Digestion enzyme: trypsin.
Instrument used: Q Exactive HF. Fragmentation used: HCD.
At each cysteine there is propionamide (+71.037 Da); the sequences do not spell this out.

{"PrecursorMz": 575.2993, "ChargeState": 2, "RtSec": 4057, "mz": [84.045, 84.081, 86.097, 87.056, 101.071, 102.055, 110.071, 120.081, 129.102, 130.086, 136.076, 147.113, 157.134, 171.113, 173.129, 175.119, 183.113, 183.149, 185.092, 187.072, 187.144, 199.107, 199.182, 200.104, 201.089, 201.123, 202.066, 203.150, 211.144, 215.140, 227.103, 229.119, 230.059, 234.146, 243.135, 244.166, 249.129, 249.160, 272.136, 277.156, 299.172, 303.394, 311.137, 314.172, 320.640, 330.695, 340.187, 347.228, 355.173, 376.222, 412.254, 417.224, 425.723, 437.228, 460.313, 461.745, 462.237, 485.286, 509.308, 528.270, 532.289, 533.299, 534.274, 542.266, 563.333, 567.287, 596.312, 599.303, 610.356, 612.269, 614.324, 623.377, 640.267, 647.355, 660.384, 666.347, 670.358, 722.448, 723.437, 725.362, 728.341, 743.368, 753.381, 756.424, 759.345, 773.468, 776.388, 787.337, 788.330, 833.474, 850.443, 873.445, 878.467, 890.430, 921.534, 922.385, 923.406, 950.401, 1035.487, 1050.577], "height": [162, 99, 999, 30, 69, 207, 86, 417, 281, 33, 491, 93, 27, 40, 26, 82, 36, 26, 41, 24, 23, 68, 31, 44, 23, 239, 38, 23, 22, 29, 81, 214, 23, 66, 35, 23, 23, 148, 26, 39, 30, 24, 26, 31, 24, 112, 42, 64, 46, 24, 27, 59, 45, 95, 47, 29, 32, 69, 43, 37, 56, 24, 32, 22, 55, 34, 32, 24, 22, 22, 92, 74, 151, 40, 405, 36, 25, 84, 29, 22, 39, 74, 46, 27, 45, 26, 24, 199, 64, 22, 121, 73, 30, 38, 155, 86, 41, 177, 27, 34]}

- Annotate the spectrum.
  m/z 86.097: imm L/I
m/z 120.081: imm F
m/z 175.119: y1
m/z 187.072: b2
m/z 425.723: y8++
m/z 567.287: y5
m/z 666.347: y6
m/z 753.381: y7
m/z 850.443: y8

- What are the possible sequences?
  ADIPSVAFSSR
Assignment confidence: 98%